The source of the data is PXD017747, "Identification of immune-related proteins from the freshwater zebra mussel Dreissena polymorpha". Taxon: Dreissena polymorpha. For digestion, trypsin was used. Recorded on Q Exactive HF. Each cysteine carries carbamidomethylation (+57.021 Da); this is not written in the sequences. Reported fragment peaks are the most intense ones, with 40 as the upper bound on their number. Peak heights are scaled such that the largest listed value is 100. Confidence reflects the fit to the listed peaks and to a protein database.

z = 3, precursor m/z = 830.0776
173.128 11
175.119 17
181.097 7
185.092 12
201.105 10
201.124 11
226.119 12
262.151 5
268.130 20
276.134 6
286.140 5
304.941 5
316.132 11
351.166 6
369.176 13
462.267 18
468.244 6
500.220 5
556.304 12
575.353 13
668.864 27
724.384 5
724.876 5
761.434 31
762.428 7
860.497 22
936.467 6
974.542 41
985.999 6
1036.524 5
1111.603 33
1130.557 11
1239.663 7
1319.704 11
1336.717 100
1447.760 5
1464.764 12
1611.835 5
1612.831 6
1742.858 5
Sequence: MPSTTVEMFQPQHNVWLSLSR
ID confidence: firm, 99%
Could also be: none found
Mods: none | Molecular formula: C110H170N30O32S2 | Precursor error: +2.8 ppm | Bond coverage: 18 of 20
Peak identities: 1336.717 = y11; 974.542 = y8; 1111.603 = y9; 761.434 = y6; 668.864 = y11^2; 860.497 = y7; 268.130 = internal-PST-H2O; 462.267 = y4; 175.119 = y1; 575.353 = y5; 556.304 = y9^2; 1464.764 = y12; 185.092 = internal-PS; 226.119 = internal-QP; 201.124 = internal-TV; 316.132 = b3; 1130.557 = y19^2; 173.128 = internal-TV-CO; 201.105 = a2; 1239.663 = y10; 1612.831 = y13 13C; 276.134 = internal-FQ; 985.999 = y16^2; 936.467 = y15^2; 286.140 = internal-PST; 724.384 = y12-NH3^2; 1036.524 = y17^2; 1611.835 = y13; 1447.760 = y12-NH3; 500.220 = b5-H2O; 1742.858 = y14; 262.151 = y2